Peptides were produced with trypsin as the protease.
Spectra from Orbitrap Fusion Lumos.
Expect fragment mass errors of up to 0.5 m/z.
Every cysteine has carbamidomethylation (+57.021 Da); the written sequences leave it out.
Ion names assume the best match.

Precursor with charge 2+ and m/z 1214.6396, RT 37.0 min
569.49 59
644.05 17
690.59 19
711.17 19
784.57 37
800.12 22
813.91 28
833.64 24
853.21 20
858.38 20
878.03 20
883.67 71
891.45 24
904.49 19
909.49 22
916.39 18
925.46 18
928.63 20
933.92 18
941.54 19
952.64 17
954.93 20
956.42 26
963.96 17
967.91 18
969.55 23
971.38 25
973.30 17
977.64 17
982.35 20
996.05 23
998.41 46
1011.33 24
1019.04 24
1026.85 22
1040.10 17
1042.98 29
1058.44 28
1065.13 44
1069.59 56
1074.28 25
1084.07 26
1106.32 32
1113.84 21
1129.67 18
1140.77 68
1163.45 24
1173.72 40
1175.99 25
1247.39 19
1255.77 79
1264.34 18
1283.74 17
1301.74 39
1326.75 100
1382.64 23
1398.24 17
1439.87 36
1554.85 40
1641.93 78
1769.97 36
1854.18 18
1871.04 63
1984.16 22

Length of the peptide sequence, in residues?
Residue count: 23.

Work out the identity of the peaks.
y5 at 569.49 | y7 at 784.57 | y8 at 883.67 | y10 at 1069.59 | y21 2+ at 1113.84 | y11 at 1140.77 | b11 at 1173.72 | y12 at 1255.77 | y13 at 1326.75 | y14 at 1439.87 | y15 at 1554.85 | y16 at 1641.93 | y17 at 1769.97 | y18 at 1871.04 | y19 at 1984.16

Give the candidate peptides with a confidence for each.
1. TTLELTQSDLADAADVSQPLIAR, 90%

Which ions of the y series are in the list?
y5, y7, y8, y10, y11, y12, y13, y14, y15, y16, y17, y18, y19 and y21.

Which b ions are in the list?
b11.

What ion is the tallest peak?
What appears at m/z 1326.75 is y13, namely the last 13 residues (ADAADVSQPLIAR), charge 1+.

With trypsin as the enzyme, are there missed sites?
Missed cleavages: none.